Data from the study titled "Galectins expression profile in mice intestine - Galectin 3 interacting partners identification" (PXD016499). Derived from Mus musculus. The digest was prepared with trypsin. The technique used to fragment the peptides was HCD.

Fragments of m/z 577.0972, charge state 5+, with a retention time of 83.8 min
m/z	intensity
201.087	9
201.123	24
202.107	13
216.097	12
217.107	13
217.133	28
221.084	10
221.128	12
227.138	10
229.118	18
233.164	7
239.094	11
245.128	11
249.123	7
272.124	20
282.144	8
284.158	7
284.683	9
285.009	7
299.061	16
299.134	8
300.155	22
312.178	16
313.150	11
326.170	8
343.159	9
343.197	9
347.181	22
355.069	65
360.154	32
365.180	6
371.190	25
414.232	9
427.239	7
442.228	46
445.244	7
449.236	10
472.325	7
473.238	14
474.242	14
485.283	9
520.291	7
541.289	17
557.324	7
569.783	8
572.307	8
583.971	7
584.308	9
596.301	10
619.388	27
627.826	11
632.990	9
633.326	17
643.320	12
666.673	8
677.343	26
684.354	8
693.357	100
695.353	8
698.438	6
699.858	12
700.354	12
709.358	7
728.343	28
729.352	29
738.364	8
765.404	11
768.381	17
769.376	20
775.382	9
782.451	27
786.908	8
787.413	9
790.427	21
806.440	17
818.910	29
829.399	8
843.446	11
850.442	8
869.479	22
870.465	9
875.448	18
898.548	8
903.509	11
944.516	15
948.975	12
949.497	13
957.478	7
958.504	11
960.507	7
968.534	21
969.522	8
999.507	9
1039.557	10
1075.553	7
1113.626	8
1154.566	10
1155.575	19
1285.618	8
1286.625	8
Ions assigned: y5 693.357, b5 442.228, y13 2+ 818.910, b4 371.190, y5 2+ 347.181, int AEV 300.155, b3 272.124, y14 2+ 875.448, b6 541.289, y6 806.440, y12 2+ 768.381, y15 3+ 13C 633.326, y2 312.178, y10 2+ 643.320, y11 2+ 13C 700.354, y11 2+ 699.858, int SGA 216.097, y15 2+ 948.975, y14-CH4SO 2+ 843.446, y4 596.301, y3 449.236, y15 3+ 632.990, y16 2+ 999.507, a4 343.197, y14 3+ 13C 584.308, y13-CH4SO 2+ 13C 787.413, a5 414.232, int AEV-H2O 282.144, y19 3+ 738.364, y10 13C 1286.625, y13-CH4SO 2+ 786.908, y9 2+ 569.783, y16 3+ 666.673, y10 1285.618, y14 3+ 583.971, y18 3+ 709.358, y8-CH4SO 960.507
Peptide call: AAEVAVQSGATFITHLFNAM[+15.9949]LPFHHR - 0.99
Theoretical neutral mass: 2880.4494 Da; Mass error: +0.1 ppm; Explained intensity: 41%; Cleavages seen: 19 of 25; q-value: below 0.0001; Protein match: N-acetylglucosamine-6-phosphate deacetylase (Amdhd2, Q8JZV7); Species: Mus musculus; Observed mass: 2880.450 Da; Order not shown by the fragments: A1-E3, G9-A10, N18-M20, H25-R26